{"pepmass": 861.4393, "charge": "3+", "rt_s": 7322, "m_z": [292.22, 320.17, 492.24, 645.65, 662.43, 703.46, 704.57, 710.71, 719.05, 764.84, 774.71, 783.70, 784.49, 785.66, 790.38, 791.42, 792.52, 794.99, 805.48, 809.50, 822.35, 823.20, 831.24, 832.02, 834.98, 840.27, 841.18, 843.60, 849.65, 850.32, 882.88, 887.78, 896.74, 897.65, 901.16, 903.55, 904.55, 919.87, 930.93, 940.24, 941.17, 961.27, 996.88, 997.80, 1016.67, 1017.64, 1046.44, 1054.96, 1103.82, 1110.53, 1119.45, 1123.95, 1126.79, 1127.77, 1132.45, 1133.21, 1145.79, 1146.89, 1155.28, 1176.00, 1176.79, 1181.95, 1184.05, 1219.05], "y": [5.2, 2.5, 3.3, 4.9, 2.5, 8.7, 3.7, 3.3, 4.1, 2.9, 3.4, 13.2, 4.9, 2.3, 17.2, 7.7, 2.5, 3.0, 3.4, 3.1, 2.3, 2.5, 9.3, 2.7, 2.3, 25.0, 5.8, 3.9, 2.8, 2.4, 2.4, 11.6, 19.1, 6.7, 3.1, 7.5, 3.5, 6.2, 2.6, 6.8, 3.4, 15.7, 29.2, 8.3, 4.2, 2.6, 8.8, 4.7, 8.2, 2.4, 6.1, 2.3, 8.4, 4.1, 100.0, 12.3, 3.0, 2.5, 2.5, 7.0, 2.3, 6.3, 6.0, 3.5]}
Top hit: [Carbamidomethyl]-YVGDVAFLQIEPVEGELNYNKK 0.80
Fragment matches: 831.24 y_14^2; 887.78 y_15^2; 961.27 y_16^2; 996.88 y_17^2; 1046.44 y_18^2; 1103.82 y_19^2; 1132.45 y_20^2; 320.17 b_2; 492.24 b_4; 662.43 b_6; 292.22 a_2

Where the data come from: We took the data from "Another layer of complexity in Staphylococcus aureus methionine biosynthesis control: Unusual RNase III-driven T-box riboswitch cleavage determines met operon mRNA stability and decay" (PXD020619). Source organism: Staphylococcus aureus subsp. aureus str. Newman. The digesting enzyme was trypsin. The peptide ions were fragmented by CID. Fragment tolerance: 0.5 m/z.